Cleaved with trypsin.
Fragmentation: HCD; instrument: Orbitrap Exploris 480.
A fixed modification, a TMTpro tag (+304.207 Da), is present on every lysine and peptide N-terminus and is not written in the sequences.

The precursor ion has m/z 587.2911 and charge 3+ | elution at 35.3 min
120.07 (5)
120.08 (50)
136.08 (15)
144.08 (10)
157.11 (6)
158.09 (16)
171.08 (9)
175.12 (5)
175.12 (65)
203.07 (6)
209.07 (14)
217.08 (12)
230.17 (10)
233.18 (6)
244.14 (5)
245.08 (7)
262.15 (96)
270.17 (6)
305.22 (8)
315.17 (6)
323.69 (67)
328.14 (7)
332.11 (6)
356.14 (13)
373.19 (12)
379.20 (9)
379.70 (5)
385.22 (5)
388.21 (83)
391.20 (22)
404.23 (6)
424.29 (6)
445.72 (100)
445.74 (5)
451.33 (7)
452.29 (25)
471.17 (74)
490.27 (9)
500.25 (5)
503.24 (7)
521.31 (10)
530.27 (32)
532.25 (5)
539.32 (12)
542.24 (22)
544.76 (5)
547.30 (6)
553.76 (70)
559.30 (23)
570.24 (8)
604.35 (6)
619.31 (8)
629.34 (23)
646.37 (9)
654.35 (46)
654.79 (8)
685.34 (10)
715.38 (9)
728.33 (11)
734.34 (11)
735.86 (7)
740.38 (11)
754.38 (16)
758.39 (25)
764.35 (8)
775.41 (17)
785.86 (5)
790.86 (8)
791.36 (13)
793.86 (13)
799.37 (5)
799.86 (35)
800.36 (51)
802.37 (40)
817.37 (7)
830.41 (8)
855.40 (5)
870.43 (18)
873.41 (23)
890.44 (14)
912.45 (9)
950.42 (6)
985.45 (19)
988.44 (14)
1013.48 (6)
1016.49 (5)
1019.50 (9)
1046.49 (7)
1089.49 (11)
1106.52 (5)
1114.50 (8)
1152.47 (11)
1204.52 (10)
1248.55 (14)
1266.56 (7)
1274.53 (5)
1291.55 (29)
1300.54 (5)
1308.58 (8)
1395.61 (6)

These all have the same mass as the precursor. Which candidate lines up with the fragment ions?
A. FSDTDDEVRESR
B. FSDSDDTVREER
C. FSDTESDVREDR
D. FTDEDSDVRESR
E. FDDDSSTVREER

FSDTDDEVRESR, option A. Count of matched b and y ions: 22 for A, 8 for B, 10 for C, 11 for D and 4 for E.

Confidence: 99%
Ions assigned:
immonium F 120.08
y1-H2O+ 157.11
y1-NH3+ 158.09
y1+ 175.12
int SD 203.07
int DT 217.08
y2-H2O+ 244.14
int DE 245.08
y2+ 262.15
whole tag 305.22
y5-NH3++ 315.17
y5++ 323.69
int DTD 332.11
y3-H2O+ 373.19
y6-H2O++ 379.20
y6-NH3++ 379.70
int EVR 385.22
y6++ 388.21
y3+ 391.20
a1+ 424.29
y7++ 445.72
b1+ 452.29
int DEVR 500.25
y8++ 503.24
b2-H2O+ 521.31
y4-NH3+ 530.27
b2+ 539.32
y9-H2O++ 544.76
y4+ 547.30
y9++ 553.76
y5-NH3+ 629.34
y5+ 646.37
b3+ 654.35
y11++ 654.79
b9++ 685.34
y6-NH3+ 758.39
y6+ 775.41
b5+ 870.43
y7-NH3+ 873.41
y7+ 890.44
b6+ 985.45
y8-NH3+ 988.44
y9-NH3+ 1089.49
y9+ 1106.52
b7+ 1114.50
y10-NH3+ 1204.52
y11-NH3+ 1291.55
y11+ 1308.58